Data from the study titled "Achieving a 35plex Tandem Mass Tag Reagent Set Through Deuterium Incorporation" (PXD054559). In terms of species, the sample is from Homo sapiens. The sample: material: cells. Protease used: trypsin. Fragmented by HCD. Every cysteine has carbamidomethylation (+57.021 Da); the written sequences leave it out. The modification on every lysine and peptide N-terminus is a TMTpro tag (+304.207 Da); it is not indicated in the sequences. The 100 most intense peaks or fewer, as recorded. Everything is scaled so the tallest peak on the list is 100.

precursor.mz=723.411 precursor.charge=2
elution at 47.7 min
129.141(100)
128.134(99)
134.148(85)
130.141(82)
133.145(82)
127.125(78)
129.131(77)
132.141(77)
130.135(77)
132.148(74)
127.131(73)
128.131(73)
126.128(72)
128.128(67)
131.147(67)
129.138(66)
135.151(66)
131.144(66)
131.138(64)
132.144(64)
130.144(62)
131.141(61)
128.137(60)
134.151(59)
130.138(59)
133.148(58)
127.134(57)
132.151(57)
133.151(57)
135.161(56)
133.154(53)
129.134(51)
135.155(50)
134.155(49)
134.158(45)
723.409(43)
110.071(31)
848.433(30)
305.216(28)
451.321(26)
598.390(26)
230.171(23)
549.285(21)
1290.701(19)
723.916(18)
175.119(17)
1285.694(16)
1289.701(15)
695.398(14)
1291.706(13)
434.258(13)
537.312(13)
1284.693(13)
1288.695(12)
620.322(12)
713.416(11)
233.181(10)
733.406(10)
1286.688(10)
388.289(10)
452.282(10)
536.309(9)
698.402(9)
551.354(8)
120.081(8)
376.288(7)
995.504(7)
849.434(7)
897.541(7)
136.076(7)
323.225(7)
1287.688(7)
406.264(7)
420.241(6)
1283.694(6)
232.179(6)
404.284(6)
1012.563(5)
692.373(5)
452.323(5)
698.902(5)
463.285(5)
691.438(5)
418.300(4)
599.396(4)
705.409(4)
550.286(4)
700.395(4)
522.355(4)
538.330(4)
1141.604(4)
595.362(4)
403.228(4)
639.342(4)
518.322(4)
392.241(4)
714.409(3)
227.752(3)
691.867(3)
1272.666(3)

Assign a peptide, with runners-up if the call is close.
EDALDFK [99%]

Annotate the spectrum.
- tag reporter, 129.141
- tag reporter, 128.134
- tag reporter, 134.148
- tag reporter, 130.141
- tag reporter, 133.145
- tag reporter, 127.125
- tag reporter, 129.131
- tag reporter, 132.141
- tag reporter, 130.135
- tag reporter, 132.148
- tag reporter, 127.131
- tag reporter, 128.131
- tag reporter, 126.128
- tag reporter, 128.128
- tag reporter, 131.147
- tag reporter, 129.138
- tag reporter, 135.151
- tag reporter, 131.144
- tag reporter, 131.138
- tag reporter, 132.144
- tag reporter, 130.144
- tag reporter, 131.141
- tag reporter, 128.137
- tag reporter, 134.151
- tag reporter, 130.138
- tag reporter, 133.148
- tag reporter, 127.134
- tag reporter, 132.151
- tag reporter, 133.151
- tag reporter, 135.161
- tag reporter, 133.154
- tag reporter, 129.134
- tag reporter, 135.155
- tag reporter, 134.155
- tag reporter, 134.158
- precursor++, 723.409
- b5, 848.433
- intact tag, 305.216
- y1, 451.321
- y2, 598.390
- b2, 549.285
- precursor++ isotope, 723.916
- b1, 434.258
- b3, 620.322
- y3, 713.416
- b4, 733.406
- immonium F, 120.081
- b6, 995.504
- b5 isotope, 849.434
- y5, 897.541
- a1, 406.264
- y6, 1012.563
- y1 isotope, 452.323
- y2 isotope, 599.396
- a4, 705.409
- b2 isotope, 550.286
- precursor-H2O++, 714.409

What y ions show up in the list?
y1, y2, y3, y5 and y6.

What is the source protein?
Cyclin-dependent kinase 13 (CDK13, Q14004), residues 775 to 781.

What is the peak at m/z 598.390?
Ion y2 is the peak at m/z 598.390: the last 2 residues (FK), charge 1+.